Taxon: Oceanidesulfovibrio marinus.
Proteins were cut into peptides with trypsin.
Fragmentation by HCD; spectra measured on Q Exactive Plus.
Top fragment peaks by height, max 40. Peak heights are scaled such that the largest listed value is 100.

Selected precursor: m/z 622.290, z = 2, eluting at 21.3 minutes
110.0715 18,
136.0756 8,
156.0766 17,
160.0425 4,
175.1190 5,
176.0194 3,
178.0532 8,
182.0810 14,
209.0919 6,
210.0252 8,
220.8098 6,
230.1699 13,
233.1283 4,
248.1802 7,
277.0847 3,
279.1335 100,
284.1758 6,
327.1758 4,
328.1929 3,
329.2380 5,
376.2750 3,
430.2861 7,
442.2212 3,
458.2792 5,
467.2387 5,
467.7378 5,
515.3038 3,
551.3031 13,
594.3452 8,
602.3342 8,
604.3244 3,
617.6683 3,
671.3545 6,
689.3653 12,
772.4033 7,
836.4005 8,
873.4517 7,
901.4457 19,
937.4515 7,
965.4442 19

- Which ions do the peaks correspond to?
  182.0810 → y1 +Y
279.1335 → y2 +P
329.2380 → b1 +[TMT6plex]-V
458.2792 → b2 +E
515.3038 → b3 +G
602.3342 → b4 +S
689.3653 → b5 +S
836.4005 → b6 +M[Oxidation]
965.4442 → b7 +E
671.3545 → b5-H2O
772.4033 → b6-CH4SO
901.4457 → b7-CH4SO
430.2861 → a2
937.4515 → a7
277.0847 → internal M[Oxidation]E
136.0756 → immonium Y
230.1699 → tag ion

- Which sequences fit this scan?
  [TMT6plex]-VEGSSM[Oxidation]EPY
Confidence in the match: firm, 99%